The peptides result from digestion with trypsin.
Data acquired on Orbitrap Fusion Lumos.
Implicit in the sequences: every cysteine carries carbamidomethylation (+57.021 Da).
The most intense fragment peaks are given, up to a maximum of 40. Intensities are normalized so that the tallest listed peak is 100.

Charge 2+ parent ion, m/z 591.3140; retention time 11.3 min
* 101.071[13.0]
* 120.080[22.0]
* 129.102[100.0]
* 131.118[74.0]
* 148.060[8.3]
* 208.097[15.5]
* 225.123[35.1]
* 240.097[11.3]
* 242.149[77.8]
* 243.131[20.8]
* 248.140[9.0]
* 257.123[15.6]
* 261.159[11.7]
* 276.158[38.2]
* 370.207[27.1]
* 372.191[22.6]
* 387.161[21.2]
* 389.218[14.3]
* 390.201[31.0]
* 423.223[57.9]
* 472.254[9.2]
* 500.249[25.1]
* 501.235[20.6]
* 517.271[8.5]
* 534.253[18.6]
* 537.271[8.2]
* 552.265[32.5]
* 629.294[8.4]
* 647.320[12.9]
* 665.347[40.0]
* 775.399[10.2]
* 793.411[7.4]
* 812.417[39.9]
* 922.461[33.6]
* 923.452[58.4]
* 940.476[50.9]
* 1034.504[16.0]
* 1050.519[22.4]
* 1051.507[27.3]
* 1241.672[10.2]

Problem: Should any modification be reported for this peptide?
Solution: The answer is no.

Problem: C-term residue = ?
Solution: Glutamate [E].

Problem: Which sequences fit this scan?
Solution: LQQFLEFKE [0.99]

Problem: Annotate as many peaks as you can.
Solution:
* 101.071 = imm(Q)
* 120.080 = imm(F)
* 148.060 = y1
* 225.123 = b2-NH3
* 242.149 = b2
* 257.123 = int(QQ)
* 261.159 = int(FL)
* 276.158 = y2
* 370.207 = b3
* 372.191 = int(FLE-H2O)
* 389.218 = int(QFL)
* 390.201 = int(FLE)
* 423.223 = y3
* 500.249 = b4-NH3
* 517.271 = b4
* 534.253 = y4-H2O
* 537.271 = int(FLEF)
* 552.265 = y4
* 665.347 = y5
* 812.417 = y6
* 922.461 = y7-H2O
* 923.452 = y7-NH3
* 940.476 = y7
* 1050.519 = y8-H2O
* 1051.507 = y8-NH3

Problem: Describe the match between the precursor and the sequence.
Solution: The m/z calculates to 591.3137, so the error is +0.5 ppm.

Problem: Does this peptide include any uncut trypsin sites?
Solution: No cut occurred after K8, so the count is 1.